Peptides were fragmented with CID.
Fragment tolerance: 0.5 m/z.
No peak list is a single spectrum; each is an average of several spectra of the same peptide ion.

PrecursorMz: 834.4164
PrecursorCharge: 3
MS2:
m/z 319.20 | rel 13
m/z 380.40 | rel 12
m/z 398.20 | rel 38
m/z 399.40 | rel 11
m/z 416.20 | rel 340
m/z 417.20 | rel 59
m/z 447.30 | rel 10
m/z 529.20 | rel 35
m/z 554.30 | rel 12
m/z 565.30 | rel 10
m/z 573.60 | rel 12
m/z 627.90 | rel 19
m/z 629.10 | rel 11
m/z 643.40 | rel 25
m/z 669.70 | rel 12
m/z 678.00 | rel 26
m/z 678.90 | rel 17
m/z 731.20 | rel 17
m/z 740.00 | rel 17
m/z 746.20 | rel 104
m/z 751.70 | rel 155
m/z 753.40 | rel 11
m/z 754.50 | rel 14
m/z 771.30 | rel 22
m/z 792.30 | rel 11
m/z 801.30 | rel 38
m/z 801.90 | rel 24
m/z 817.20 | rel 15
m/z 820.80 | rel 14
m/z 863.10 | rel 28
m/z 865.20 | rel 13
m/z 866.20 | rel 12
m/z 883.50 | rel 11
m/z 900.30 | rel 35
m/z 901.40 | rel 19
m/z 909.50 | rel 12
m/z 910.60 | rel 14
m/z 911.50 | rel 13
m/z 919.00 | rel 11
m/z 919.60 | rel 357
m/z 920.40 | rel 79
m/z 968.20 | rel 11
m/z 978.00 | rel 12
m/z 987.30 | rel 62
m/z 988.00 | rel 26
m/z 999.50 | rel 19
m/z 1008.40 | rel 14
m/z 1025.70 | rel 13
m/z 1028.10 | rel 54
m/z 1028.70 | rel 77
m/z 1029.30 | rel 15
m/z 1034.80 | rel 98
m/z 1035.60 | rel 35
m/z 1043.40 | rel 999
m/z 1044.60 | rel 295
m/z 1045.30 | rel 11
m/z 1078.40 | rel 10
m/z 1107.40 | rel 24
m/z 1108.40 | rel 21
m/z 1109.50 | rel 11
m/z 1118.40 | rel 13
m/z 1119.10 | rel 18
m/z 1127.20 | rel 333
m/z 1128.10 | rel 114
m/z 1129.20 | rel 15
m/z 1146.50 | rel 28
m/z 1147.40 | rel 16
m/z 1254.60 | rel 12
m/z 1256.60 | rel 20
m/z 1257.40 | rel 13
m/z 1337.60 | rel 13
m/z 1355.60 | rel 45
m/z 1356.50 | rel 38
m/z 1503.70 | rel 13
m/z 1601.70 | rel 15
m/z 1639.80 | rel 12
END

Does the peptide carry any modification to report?
None to report.

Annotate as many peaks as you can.
m/z 416.20: y4
m/z 529.20: y5
m/z 643.40: y6
m/z 771.30: y7
m/z 900.30: y8
m/z 1146.50: y10
m/z 1028.10: y18^2+
m/z 1127.20: y20^2+
m/z 1355.60: b12
m/z 751.70: b13^2+
m/z 801.30: b14^2+
m/z 1043.40: b18^2+
m/z 398.20: y4-18
m/z 1034.80: b18-18^2+ or b18-17^2+
m/z 399.40: y4-18 M+1
m/z 417.20: y4 M+1
m/z 901.40: y8 M+1
m/z 1147.40: y10 M+1
m/z 1356.50: b12 M+1

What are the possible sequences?
TFPTPPDSWQVVFVEQNLPDGK
ID confidence: high

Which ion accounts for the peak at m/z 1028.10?
Peak at m/z 1028.10, assigned y18^2+: the last 18 residues (PPDSWQVVFVEQNLPDGK), charge 2+.

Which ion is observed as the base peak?
It is b18^2+ at m/z 1043.40: the first 18 residues (TFPTPPDSWQVVFVEQNL), charge 2+.

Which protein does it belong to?
Bifunctional polyhydroxybutyrate synthase / ABC transporter periplasmic binding protein (ydcS, P76108), residues 155 to 176.